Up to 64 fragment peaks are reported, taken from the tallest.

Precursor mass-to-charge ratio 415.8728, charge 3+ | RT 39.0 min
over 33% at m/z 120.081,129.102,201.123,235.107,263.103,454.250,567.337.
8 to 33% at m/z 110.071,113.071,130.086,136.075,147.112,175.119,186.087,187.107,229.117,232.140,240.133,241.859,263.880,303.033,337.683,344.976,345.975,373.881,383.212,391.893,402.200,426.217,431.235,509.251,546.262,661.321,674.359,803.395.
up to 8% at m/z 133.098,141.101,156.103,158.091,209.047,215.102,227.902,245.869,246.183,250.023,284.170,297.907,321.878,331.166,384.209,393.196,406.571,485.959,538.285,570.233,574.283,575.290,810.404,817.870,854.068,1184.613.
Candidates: {"DLDVEKDAQGR": 0.99}
Mods: none | Theoretical neutral mass: 1244.5997 Da | Precursor error: -2.5 ppm | Intensity explained: 29% | Bond coverage: 7 of 10 | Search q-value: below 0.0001 | Source protein: NADH dehydrogenase (BATR1942_13920, A0ABM5M0G5) | Residues: 241-251 | Taxon: Bacillus atrophaeus | Precursor neutral mass: 1244.597 Da | Stretches of unproven order: D1-L2, D3-V4, A8-Q9
Fragment matches: {"158.09": "y1-NH3", "175.12": "y1", "201.12": "a2", "229.12": "b2", "232.14": "y2", "337.68": "y6²⁺", "393.20": "y7-H2O²⁺", "402.20": "y7²⁺", "431.24": "y4", "509.25": "y9²⁺", "546.26": "y5", "674.36": "y6", "803.40": "y7"}

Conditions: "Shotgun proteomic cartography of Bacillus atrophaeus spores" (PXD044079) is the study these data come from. The sample derives from Bacillus atrophaeus ATCC 9372. Proteins were digested with trypsin. Measurements were performed with Q Exactive HF as the instrument.